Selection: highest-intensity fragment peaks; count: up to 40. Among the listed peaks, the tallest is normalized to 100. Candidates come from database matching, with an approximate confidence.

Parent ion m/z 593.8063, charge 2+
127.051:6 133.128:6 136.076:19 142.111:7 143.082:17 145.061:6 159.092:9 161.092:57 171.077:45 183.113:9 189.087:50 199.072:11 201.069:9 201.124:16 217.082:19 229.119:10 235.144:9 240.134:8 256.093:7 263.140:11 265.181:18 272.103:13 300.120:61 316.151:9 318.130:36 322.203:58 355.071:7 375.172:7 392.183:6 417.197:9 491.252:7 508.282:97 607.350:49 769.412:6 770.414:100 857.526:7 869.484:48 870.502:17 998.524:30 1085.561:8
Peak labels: 265.181 -> y3 +GGK(+4), 322.203 -> y4 +G, 508.282 -> y5 +W, 607.350 -> y6 +V, 770.414 -> y7 +Y, 869.484 -> y8 +V, 998.524 -> y9 +E, 1085.561 -> y10 +S, 189.087 -> b2 +TS, 318.130 -> b3 +E, 417.197 -> b4 +V, 133.128 -> y1-H2O, 491.252 -> y5-NH3, 171.077 -> b2-H2O, 300.120 -> b3-H2O, 161.092 -> a2, 199.072 -> int SE-H2O, 201.124 -> int EV-CO, 217.082 -> int SE, 229.119 -> int EV, 235.144 -> int VY-CO, 263.140 -> int VY, 316.151 -> int SEV, 392.183 -> int EVY, 136.076 -> immonium Y, 159.092 -> immonium W
Rank 1: TSEVYVWGGGK(+4) [0.99]
Chemical formula: C54H75[2H]4N13O17 | Calculated mass: 1185.5968 Da | Backbone bonds with an ion: 8 of 10 | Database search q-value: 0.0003 | From protein: Serine/threonine-protein kinase Nek9 (NEK9, Q8TD19) | Observed mass: 1185.598 Da | Stretches of unproven order: G9-K11

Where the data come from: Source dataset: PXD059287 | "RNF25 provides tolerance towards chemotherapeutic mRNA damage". Origin (species): Homo sapiens. Conditions of this sample: strain: HAP1; material: cells; dose: 5 µM; time: 4 hours; extract: diGly (ubiquitin remnant) peptide enrichment. The protease here was trypsin. Instrument = Q Exactive Plus; fragmentation = HCD.